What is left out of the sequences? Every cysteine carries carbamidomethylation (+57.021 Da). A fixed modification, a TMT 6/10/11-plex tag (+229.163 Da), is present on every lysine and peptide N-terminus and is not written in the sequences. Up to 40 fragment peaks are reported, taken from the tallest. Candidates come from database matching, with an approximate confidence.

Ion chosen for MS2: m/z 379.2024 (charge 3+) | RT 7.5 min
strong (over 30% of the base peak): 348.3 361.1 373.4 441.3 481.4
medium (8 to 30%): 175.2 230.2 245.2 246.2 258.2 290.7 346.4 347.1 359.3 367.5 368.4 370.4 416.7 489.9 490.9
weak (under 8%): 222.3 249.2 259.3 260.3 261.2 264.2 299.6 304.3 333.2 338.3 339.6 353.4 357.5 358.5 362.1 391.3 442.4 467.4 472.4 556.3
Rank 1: GRHDHER
Reliability: 90%
Precursor mass error: +0.7 ppm; From protein: Zinc finger CCCH domain-containing protein 13 (ZC3H13, Q5T200); Location: 399-405; Organism: Homo sapiens; Observed mass: 1134.585 Da
Fragment annotation: y1 = 175.2; b3^2 = 290.7; y2 = 304.3; y5^2 = 347.1; b4^2 = 348.3; precursor-H2O^3 = 373.4; y3 = 441.3; y3 iso1 = 442.4; b6^2 = 481.4; y4 = 556.3

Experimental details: The sample material stems from Homo sapiens. The sample was digested using trypsin. Instrument = Orbitrap Fusion Lumos; fragmentation = CID. MS2 resolution: low (0.5 m/z tolerance).